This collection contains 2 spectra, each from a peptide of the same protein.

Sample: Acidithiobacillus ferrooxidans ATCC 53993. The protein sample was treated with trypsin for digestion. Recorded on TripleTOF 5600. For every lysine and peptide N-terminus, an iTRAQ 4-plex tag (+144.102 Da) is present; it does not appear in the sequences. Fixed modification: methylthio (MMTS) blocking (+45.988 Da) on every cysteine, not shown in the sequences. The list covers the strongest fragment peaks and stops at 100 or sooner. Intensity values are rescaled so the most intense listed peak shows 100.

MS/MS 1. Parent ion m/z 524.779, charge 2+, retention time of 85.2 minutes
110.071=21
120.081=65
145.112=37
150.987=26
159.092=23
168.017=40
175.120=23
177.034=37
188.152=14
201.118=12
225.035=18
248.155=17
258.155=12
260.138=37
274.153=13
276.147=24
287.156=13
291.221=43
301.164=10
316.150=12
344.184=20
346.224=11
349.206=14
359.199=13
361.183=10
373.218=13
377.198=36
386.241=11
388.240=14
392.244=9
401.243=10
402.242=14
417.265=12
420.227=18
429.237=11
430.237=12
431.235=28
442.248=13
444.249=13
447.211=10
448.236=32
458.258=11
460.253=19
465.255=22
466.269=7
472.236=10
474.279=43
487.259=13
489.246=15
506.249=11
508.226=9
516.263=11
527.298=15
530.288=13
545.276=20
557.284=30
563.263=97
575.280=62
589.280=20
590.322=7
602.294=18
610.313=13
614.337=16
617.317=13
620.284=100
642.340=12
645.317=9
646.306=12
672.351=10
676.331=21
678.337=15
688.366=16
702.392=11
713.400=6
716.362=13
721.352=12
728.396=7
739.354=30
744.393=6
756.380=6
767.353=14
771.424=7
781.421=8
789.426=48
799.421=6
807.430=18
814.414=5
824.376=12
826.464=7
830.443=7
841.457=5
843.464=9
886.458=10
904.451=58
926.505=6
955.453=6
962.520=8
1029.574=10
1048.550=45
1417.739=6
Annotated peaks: 175.12: y1 +R, 474.28: y3 +LW, 676.33: y5 +SD, 789.43: y6 +I, 260.14: b1 +D, 373.22: b2 +I, 460.25: b3 +S, 575.28: b4 +D, 688.37: b5 +L, 771.42: y6-H2O, 442.25: b3-H2O, 516.26: precursor-NH3^2+, 1048.55: precursor, 159.09: imm. W
Sequence: DISDLWR 0.99

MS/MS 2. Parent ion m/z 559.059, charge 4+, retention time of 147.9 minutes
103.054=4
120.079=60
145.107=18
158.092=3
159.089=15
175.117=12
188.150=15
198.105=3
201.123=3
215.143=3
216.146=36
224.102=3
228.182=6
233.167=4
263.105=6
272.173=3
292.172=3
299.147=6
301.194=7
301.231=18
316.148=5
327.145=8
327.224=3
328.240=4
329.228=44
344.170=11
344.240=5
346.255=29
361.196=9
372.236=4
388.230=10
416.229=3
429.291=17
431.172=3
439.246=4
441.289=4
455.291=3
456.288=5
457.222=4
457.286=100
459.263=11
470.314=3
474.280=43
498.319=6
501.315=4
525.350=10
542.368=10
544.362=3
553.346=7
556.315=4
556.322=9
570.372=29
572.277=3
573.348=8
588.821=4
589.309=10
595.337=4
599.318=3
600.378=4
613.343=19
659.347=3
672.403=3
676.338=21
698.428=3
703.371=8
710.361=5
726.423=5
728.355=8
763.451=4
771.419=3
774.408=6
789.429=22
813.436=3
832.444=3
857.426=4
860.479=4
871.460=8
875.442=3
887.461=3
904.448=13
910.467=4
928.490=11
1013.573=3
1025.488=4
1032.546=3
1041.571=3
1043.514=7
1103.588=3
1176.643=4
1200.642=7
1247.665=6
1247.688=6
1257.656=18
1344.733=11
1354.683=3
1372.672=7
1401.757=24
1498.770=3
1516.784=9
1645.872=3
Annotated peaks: 175.12: y1 +R, 361.20: y2 +W, 474.28: y3 +L, 589.31: y4 +D, 676.34: y5 +S, 789.43: y6 +I, 904.45: y7 +D, 1176.64: y8 +K, 588.82: y8^2+, 1247.69: y9 +A, 1344.73: y10 +P, 1401.76: y11 +G, 1516.78: y12 +D, 216.15: b1 +A, 329.23: b2 +I, 457.29: b3 +Q, 570.37: b4 +L, 158.09: y1-NH3, 344.17: y2-NH3, 572.28: y4-NH3, 771.42: y6-H2O, 1498.77: y12-H2O, 553.35: b4-NH3, 871.46: b14-H2O^2+, 928.49: b15-NH3^2+, 188.15: a1, 301.23: a2, 429.29: a3, 201.12: internal IS, 316.15: internal DIS, 344.24: internal AK, 388.23: internal KD, 431.17: internal DISD, 459.26: internal AKD, 501.32: internal KDI, 556.32: internal PAKD, 120.08: imm. F, 145.11: intact tag
Sequence: AIQLFDGPAKDISDLWR 0.99

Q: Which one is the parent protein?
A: Ribulose bisphosphate carboxylase (DN052_15030, A0A2W1KBX3).

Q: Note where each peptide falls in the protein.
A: AIQLFDGPAKDISDLWR (132-148), DISDLWR (142-148).

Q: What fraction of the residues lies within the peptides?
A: 17 of its 459 residues (4%).